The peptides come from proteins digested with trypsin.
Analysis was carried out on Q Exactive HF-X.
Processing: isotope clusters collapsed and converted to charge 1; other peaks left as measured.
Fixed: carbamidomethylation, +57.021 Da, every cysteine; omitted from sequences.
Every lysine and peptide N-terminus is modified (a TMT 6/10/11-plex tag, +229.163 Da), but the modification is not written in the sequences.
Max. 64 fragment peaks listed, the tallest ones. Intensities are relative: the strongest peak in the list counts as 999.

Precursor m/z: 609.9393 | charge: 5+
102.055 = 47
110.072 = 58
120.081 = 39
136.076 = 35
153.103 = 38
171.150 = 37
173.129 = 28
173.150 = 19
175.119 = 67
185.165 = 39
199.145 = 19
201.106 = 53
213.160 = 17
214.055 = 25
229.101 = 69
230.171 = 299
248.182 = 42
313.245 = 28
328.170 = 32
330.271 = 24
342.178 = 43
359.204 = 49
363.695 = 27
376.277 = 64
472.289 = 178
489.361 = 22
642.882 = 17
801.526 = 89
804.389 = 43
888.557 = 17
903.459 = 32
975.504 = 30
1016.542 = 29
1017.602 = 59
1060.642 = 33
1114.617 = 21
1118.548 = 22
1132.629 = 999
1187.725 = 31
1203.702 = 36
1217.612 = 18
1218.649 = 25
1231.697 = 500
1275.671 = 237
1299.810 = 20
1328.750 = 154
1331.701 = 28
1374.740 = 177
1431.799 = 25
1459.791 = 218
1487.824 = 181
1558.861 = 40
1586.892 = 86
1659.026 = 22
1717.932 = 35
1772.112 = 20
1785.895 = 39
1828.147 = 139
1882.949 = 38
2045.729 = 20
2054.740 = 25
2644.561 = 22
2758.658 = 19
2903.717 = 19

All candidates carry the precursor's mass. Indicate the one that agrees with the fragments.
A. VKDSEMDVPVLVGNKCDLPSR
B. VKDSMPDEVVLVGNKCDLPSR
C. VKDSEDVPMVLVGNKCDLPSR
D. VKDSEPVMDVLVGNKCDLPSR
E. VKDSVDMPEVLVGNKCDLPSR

C
Matched b and y ions stand at 13 for A, 13 for B, 17 for C, 13 for D and 12 for E.

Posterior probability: 0.99
Ion assignments: 1132.63 is b6+, 1231.70 is b7+, 230.17 is tag ion, 1275.67 is y9+, 1459.79 is b9+, 1487.82 is y11+, 472.29 is y4+, 1374.74 is y10+, 1328.75 is b8+, 801.53 is b3+, 1586.89 is y12+, 229.10 is int PM, 175.12 is y1+, 1017.60 is b5+, 201.11 is int PM-CO, 359.20 is y3+, 102.06 is imm. E, 342.18 is y3-NH3+, 1558.86 is b10+, 185.17 is int VL-CO, 1203.70 is a7+, 1717.93 is y13+, 328.17 is int VPM, 1218.65 is y8+, 1431.80 is a9+, 1114.62 is b6-H2O+, 888.56 is b4+, 213.16 is int VL